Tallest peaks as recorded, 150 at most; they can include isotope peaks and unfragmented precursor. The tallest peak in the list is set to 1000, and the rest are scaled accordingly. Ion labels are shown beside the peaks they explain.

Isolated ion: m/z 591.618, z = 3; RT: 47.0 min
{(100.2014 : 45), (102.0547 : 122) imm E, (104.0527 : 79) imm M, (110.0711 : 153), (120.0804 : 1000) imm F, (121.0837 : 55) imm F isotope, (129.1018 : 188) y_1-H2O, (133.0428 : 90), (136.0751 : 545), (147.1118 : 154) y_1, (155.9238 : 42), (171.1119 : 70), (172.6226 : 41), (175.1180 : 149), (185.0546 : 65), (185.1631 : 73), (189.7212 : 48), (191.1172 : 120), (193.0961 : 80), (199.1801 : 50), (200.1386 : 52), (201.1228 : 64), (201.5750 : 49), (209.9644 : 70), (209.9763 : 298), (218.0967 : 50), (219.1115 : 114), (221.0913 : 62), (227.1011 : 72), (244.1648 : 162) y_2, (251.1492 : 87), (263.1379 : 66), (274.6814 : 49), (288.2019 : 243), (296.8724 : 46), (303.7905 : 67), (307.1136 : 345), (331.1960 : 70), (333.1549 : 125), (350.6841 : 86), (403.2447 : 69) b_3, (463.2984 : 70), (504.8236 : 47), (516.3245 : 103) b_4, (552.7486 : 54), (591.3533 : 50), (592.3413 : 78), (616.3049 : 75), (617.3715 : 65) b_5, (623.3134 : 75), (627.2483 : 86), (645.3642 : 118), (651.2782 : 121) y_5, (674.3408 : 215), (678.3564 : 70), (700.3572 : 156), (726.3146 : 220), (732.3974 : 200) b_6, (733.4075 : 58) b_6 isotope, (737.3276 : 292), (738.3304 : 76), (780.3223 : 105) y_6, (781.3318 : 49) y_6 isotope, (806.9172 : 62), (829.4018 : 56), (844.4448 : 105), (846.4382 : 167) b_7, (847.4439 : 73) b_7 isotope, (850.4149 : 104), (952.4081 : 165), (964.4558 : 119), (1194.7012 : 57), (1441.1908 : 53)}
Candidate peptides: {"RVFITDNFEEMM[+15.9949]PK": "55%", "RVFITDNFEEM[+15.9949]MPK": "40%"}
Too few site-determining ions to place the modification firmly.
Protein: Endoplasmin-like (LOC116304863, A0A6P8IX34)

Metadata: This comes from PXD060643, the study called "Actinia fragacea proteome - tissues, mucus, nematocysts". This sample is of Actinia fragacea origin. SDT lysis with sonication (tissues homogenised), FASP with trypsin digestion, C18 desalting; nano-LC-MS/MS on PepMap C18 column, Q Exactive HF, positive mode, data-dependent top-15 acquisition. Recorded for this sample: extract: SDT buffer protein extract, trypsin digest. Enzyme used for proteolysis: trypsin. For these measurements the instrument was Q Exactive HF.